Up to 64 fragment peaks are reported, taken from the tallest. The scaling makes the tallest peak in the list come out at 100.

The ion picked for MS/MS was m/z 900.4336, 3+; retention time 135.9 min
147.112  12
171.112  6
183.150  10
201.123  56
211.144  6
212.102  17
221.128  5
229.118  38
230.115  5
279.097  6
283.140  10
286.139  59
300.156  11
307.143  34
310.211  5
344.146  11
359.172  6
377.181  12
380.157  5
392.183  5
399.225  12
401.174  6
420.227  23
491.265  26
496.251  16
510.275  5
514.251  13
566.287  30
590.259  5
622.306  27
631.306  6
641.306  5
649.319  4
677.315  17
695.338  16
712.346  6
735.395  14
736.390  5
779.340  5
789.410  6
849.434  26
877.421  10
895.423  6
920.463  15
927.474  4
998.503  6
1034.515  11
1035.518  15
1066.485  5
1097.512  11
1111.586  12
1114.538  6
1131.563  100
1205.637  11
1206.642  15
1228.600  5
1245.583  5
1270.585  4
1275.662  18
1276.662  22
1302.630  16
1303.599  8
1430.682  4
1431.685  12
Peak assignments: 1131.56 is y10, 286.14 is b3, 201.12 is a2, 229.12 is b2, 307.14 is y2, 566.29 is y10++, 622.31 is y5, 849.43 is y7, 491.27 is y4, 420.23 is y3, 212.10 is internal NP, 677.32 is b6, 1302.63 is y12, 920.46 is y8, 735.40 is y6, 514.25 is b5, 399.23 is b4, 147.11 is y1, 1097.51 is b10, 1034.52 is y9, 283.14 is internal PNA, 877.42 is b8, 359.17 is internal NLM, 1114.54 is y10-NH3, 279.10 is internal DY, 171.11 is internal LG, 230.12 is internal ATG, 392.18 is internal LDY, 641.31 is internal PNANLM, 1228.60 is y11-NH3, 649.32 is a6, 1430.68 is y14
Likeliest peptide: DLGLDYLSGYATGAGNPNANLMALC[Carbamidomethyl]K
Certainty: high
Modifications: carbamidomethylation on C25; Chemical formula: C116H183N31O39S2; Calculated monoisotopic mass: 2698.2731 Da; Explained intensity: 69%; Backbone bonds with an ion: 19 of 25; Protein match: Uncharacterized protein (Bd2726, Q6MJP4); Observed mass: 2698.279 Da; Residues whose order the peaks leave open: D1-L2, L7-S8, G9-Y10, A11-T12, G13-A14, G15-N16

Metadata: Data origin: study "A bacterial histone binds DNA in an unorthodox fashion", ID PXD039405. Sample details: organism: Bdellovibrio bacteriovorus; material: cells; extract: whole cell extract; method: Q Exactive, HCD, 120 min gradient. Proteins were proteolysed with trypsin. Fragmentation = HCD.